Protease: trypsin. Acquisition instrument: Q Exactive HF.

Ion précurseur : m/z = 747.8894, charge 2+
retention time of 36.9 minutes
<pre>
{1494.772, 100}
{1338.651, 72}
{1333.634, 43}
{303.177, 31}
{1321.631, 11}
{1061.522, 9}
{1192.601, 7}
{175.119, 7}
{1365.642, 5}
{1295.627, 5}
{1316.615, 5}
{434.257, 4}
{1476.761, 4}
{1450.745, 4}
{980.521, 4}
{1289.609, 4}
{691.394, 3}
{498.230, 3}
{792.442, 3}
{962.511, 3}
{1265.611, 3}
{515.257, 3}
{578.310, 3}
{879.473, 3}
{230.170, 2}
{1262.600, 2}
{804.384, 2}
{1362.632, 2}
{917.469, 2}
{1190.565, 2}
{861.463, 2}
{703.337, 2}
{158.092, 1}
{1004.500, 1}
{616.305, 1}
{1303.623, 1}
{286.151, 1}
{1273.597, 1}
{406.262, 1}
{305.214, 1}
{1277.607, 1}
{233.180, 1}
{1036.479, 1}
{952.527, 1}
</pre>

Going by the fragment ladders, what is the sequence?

From precursor m/z 747.8894 and charge 2+, the neutral mass comes to 1493.764 Da.

Take water plus a proton (19.018) as the start and read the y series from the C-terminus:
y1 175.119: +156.101 = R
y? 303.177: +128.058 = a gap, perhaps Q, or A + G
y? 515.257: +212.080 = a gap, perhaps D + P
y? 616.305: +101.048 = T
y? 703.337: +87.032 = S
y? 804.384: +101.047 = T
y? 917.469: +113.085 = L/I
y? 1004.500: +87.031 = S
y? 1061.522: +57.022 = G
Remainder from the last y ion to MH+: 433.25 = E with the terminal +304.21

b fragments, read from the N-terminus, starting with one proton (1.007):
b1 434.257: +433.250 = E with the terminal +304.21
b3 578.310: +144.053 = a gap, perhaps G + S
b4 691.394: +113.084 = L/I
b5 792.442: +101.048 = T
b6 879.473: +87.031 = S
b7 980.521: +101.048 = T
b9 1192.601: +212.080 = a gap, perhaps D + P
What is left from the last b ion to MH+ less water: 284.16 = a gap, perhaps Q + R

Together the steps give [TMTpro]-EGSLTST[212.080 Da][128.058 Da]R, with each open stretch written as its mass. L is written for L/I.

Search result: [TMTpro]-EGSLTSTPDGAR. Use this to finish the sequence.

Gap 212.080 -> PD (212.080)
Gap 128.058 -> GA (128.059)
Whole peptide: calculated 1493.765 Da, measured 1493.764.

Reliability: 99%
Labelled peaks: y1-17 at 158.092 | y1 at 175.119 | y3-17 at 286.151 | y3 at 303.177 | whole tag at 305.214 | a1 at 406.262 | b1 at 434.257 | y5-17 at 498.230 | y5 at 515.257 | b3 at 578.310 | y6 at 616.305 | b4 at 691.394 | y7 at 703.337 | b5 at 792.442 | y8 at 804.384 | b6-18 at 861.463 | b6 at 879.473 | y9 at 917.469 | a7 at 952.527 | b7-18 at 962.511 | b7 at 980.521 | y10 at 1004.500 | y11 at 1061.522 | b9 at 1192.601 | precursor at 1494.772